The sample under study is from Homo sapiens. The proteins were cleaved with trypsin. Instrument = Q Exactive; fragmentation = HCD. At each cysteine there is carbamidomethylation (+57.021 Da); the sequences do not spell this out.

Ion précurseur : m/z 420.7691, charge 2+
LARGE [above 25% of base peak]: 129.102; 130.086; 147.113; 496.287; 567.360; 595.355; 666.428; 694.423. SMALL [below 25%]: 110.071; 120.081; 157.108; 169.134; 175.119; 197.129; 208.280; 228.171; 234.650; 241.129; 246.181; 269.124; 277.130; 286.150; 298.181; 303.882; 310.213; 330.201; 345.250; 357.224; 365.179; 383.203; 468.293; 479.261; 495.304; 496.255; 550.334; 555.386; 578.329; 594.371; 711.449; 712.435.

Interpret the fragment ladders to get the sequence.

Precursor (2+) at m/z 420.7691: neutral mass 839.524 Da.

Take water plus a proton (19.018) as the start and read the y series from the C-terminus:
y1 147.113: +128.095 = K
y2 246.181: +99.068 = V
y3 345.250: +99.069 = V
y5 555.386: +210.136 = a gap that may be L/I + P (this step gives no order)
Difference between MH+ and the last y ion: 285.14 = a gap that may be E + R, or V + W (this step gives no order)

Starting from a proton (1.007), the b series reads from the N-terminus:
b2 286.150: +285.143 = a gap that may be E + R, or V + W (this step gives no order)
b3 383.203: +97.053 = P
b4 496.287: +113.084 = L/I
b5 595.355: +99.068 = V
b6 694.423: +99.068 = V
Delta (MH+ - H2O - last b): 128.10 = K

From these steps alone: <285.143>PLVVK. L stands for leucine or isoleucine, which have the same mass.

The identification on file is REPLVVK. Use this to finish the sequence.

- RE: calculated 285.144, observed 285.143
The peptide's calculated mass is 839.523 Da.

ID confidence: very high
Peak labels:
y1-H2O: 129.102
y1-NH3: 130.086
y1: 147.113
y2-H2O: 228.171
y2: 246.181
b2-NH3: 269.124
b2: 286.150
b5(2+): 298.181
int. PLV: 310.213
y3: 345.250
b3: 383.203
a4: 468.293
b4-NH3: 479.261
b4: 496.287
y5: 555.386
a5: 567.360
b5-NH3: 578.329
b5: 595.355
a6: 666.428
b6: 694.423